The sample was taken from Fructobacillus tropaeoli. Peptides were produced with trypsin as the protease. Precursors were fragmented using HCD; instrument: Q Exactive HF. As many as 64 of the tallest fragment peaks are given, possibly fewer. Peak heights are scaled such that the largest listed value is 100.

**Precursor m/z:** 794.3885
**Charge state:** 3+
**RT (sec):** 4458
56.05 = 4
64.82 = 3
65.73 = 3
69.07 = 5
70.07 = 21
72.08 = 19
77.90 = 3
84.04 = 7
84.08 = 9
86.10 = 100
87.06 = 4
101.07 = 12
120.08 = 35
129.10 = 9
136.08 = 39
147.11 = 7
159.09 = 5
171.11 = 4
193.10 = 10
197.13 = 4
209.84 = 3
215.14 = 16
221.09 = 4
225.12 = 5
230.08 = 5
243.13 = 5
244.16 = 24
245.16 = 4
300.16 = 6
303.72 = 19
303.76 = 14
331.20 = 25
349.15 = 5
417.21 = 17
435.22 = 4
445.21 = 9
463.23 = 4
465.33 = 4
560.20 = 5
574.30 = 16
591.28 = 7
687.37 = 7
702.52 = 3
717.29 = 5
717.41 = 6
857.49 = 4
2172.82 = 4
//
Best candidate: ELGYQPEAM[Oxidation]DNFIGLLGWSPK (confidence 90%)
Modifications: oxidation on M9; Error: +1.1 ppm; Matched intensity: 76%; Bond coverage: 9 of 20; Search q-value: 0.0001; Protein match: Glutamate--tRNA ligase (gltX, A0ABM9N0E0); Residues: 277-297; Organism: Fructobacillus tropaeoli; Measured neutral mass: 2380.144 Da; Residues the ladder does not order: E1-L2, Y4-Q5, P6-I13, G14-L15, G17-W18
Interpreted peaks: 147.11 [y1] | 244.16 [y2] | 331.20 [y3] | 574.30 [y5] | 687.37 [y6] | 857.49 [y8] | 243.13 [b2] | 300.16 [b3] | 591.28 [b5] | 129.10 [y1-H2O] | 225.12 [b2-H2O] | 445.21 [b4-H2O] | 215.14 [a2] | 171.11 [int(LG)] | 193.10 [int(GY-CO)] | 221.09 [int(GY)] | 230.08 [int(DN)] | 349.15 [int(GYQ)] | 560.20 [int(PEAM[Oxidation]D)] | 70.07 [immonium P] | 84.04 [immonium E-H2O] | 84.08 [immonium K-NH3] | 86.10 [immonium L/I] | 87.06 [immonium N] | 101.07 [immonium Q] | 120.08 [immonium F] | 136.08 [immonium Y] | 159.09 [immonium W]